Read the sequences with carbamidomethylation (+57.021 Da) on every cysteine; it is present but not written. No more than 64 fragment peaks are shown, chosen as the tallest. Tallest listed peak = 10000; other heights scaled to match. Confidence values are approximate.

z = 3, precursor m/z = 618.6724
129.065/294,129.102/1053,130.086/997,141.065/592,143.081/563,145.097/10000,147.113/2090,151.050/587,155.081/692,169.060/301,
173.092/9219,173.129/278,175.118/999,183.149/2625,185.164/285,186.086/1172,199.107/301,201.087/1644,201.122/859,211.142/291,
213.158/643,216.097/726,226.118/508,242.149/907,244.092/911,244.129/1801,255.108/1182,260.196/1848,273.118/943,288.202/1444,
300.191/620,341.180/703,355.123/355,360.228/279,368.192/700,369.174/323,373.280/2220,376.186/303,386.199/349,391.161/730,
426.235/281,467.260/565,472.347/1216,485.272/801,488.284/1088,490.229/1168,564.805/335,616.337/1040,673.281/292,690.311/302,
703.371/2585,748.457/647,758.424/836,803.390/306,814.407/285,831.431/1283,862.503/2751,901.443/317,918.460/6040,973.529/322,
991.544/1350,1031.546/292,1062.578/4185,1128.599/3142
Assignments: [(918.46, "y8+"), (1128.60, "y10+"), (703.37, "y6+"), (288.20, "y2+"), (831.43, "y7+"), (255.11, "b3-H2O+"), (186.09, "b2+"), (488.28, "y4+"), (616.34, "y5+"), (175.12, "y1+"), (273.12, "b3+"), (485.27, "b5+"), (368.19, "b4-H2O+"), (300.19, "internal-SLV"), (467.26, "b5-H2O+"), (386.20, "b4+"), (564.81, "y10++"), (369.17, "b4-NH3+"), (901.44, "y8-NH3+"), (169.06, "b2-NH3+"), (1031.55, "y9+"), (814.41, "y7-NH3+"), (426.24, "internal-QPIS")]
Peptide call: ANSLVLQPISQSQAEIR
Conf.: 0.99
Error: -2.9 ppm
Intensity explained: 31%
Backbone bonds with an ion: 13 of 16
Protein match: Putative pre-mRNA-splicing factor ATP-dependent RNA helicase DHX32 (Dhx32, Q8BZS9)
Neutral mass: 1852.995 Da
Likely co-fragmented peptide: TAAENEFVLLK/2 at m/z 617.84, with y1+ 147.11, b2+ 173.09, b3+ 244.13, y2+ 260.20, y3+ 373.28, y4+ 472.35, y6+ 748.46, y7+ 862.50, y8+ 991.54, y9+ 1062.58

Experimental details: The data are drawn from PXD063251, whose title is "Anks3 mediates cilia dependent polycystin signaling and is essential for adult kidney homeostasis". Sample: Mus musculus. Recorded for this sample: strain: Pkd1 flox/flox; Pax8rtTA; TetOCre; material: primary kidney cell culture; extract: anti-Anks3 immunoprecipitate, 75 kDa gel band. Proteins were proteolysed with trypsin. Recorded on Q Exactive Plus.